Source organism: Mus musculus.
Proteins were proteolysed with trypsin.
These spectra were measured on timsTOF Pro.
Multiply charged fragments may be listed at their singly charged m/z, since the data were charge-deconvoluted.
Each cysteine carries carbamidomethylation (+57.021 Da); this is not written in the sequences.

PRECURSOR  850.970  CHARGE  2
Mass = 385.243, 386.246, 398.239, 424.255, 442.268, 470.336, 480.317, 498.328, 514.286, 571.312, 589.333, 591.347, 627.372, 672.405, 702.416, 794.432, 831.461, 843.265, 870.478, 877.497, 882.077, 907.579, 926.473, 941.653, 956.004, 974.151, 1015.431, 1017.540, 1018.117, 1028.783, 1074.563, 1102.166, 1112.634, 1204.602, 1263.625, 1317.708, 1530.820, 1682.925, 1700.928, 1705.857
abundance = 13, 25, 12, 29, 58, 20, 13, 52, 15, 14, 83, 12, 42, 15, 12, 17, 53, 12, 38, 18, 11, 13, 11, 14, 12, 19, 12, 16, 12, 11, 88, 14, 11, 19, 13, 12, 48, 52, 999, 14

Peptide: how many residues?
The peptide has 14 residues.

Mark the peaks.
442.27 -> y4+, 589.33 -> y5+ +F, 702.42 -> y6+ +L, 831.46 -> y7+ +E, 1017.54 -> y8+ +W, 1074.56 -> y9+ +G, 1530.82 -> y12+ +K[hydroxyisobutyryl]LE, 794.43 -> y13++ +G, 385.24 -> b3+ +IGK[hydroxyisobutyryl], 498.33 -> b4+ +L, 627.37 -> b5+ +E, 870.48 -> b7+ +GW, 424.26 -> y4-H2O+, 480.32 -> b4-H2O+, 470.34 -> a4+, 1700.93 -> prec+, 514.29 -> internal GK[hydroxyisobutyryl]LE

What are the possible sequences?
  IGK[hydroxyisobutyryl]LEGWELFPTPK, 0.90

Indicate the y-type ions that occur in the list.
y4, y5, y6, y7, y8, y9, y12 and y13.

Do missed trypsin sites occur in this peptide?
Missed cleavages: none.

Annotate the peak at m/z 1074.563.
m/z 1074.563 corresponds to y9+, i.e. the last 9 residues (GWELFPTPK), charge 1+.

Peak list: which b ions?
b3, b4, b5 and b7.